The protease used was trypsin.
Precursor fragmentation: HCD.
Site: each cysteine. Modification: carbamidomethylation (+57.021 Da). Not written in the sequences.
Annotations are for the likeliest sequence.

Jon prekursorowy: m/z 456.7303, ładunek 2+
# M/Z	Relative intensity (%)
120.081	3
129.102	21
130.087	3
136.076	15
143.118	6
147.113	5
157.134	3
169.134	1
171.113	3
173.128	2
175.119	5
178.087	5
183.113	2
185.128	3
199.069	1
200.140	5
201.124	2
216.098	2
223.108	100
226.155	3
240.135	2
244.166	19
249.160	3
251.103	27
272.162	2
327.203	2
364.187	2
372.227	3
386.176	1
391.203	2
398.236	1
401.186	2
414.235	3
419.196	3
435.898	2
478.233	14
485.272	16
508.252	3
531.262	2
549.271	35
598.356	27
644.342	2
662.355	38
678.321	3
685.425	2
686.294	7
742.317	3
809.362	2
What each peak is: {"y1 +K": 147.11, "y2 +P": 244.17, "y3 +M(ox)": 391.20, "y4 +S": 478.23, "y5 +A": 549.27, "y6 +I": 662.36, "b2 +SY": 251.10, "b3 +I": 364.19, "y1-H2O": 129.10, "y1-NH3": 130.09, "y2-H2O": 226.16, "y3-CH4SO": 327.20, "y4-CH4SO": 414.24, "y5-CH4SO": 485.27, "y5-H2O": 531.26, "y6-CH4SO": 598.36, "y6-H2O": 644.34, "a2": 223.11, "int IA-CO": 157.13, "int IA": 185.13, "int IAS": 272.16, "int IASM(ox)": 419.20, "immonium Y": 136.08}
Ranked matches: {"SYIASM(ox)PK": "confident, 99%"}
Monoisotopic mass: 911.4423 Da; Intensity explained: 83%; Cleavages seen: 6 of 7